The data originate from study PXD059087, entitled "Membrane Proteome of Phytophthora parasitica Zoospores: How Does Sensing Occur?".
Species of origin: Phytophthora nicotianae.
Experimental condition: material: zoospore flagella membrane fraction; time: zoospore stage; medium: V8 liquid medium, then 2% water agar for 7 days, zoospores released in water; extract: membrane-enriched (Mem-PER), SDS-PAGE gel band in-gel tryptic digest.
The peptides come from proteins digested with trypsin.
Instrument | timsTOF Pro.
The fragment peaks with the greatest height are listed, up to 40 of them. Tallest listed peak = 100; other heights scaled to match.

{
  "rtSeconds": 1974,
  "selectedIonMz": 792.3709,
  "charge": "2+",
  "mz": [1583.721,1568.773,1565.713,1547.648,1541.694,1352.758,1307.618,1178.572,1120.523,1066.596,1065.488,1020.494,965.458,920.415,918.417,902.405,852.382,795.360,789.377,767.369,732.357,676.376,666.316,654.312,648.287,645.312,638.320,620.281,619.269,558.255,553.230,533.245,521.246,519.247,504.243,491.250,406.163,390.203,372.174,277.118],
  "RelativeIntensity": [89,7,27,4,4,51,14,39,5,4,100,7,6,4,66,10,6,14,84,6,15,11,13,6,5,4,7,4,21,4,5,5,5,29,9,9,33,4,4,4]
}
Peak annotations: 504.243 is y4+ | 619.269 is y5+ | 732.357 is y6+ | 789.377 is y7+ | 918.417 is y8+ | 1065.488 is y9+ | 533.245 is y9++ | 1178.572 is y10+ | 1307.618 is y11+ | 654.312 is y11++ | 277.118 is b2+ | 406.163 is b3+ | 519.247 is b4+ | 666.316 is b5+ | 795.360 is b6+ | 852.382 is b7+ | 965.458 is b8+ | 645.312 is y11-H2O++ | 491.250 is a4+ | 638.320 is a5+ | 767.369 is a6+ | 1583.721 is parent+ | 390.203 is internal-EIF
ID: FEEIFEGLDEEAR (99%)
PTMs: none
Elemental formula: C70H102N16O26
Theoretical neutral mass: 1582.7151 Da
Share of listed intensity explained: 78%
Bonds covered: 8 of 12